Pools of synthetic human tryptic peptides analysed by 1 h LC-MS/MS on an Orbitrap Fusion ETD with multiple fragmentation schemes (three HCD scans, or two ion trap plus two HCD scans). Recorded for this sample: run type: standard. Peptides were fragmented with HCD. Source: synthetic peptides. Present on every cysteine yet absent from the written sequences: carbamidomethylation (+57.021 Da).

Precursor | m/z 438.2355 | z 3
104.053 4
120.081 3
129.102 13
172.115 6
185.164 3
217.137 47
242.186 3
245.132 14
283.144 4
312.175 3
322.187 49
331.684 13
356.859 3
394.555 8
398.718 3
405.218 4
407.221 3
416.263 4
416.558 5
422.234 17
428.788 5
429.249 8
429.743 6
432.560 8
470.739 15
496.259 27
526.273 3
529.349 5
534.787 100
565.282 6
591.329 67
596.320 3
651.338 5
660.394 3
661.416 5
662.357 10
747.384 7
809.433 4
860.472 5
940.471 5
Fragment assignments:
  322.19 y2 +FR
  662.36 y5 +PKD
  331.68 y5^2
  809.43 y6 +F
  405.22 y6^2
  940.47 y7 +M
  470.74 y7^2
  534.79 y8^2 +K
  356.86 y8^3
  591.33 y9^2 +L
  394.56 y9^3
  245.13 b2 +ML
  651.34 b5 +KMF
  496.26 b8^2 +PKD
  526.27 y8-NH3^2
  429.74 b7-H2O^2
  217.14 a2
  432.56 prec-NH3^3
  242.19 int(LK)
  104.05 immonium M
  120.08 immonium F
Match: MLKMFPKDFR
Match confidence: confident, 99%
Runners-up: n/a
Modifications: none
Theoretical neutral mass: 1311.6832 Da
Precursor error: +1.1 ppm
Measured neutral mass: 1311.685 Da
Order not shown by the fragments: P6-D8, F9-R10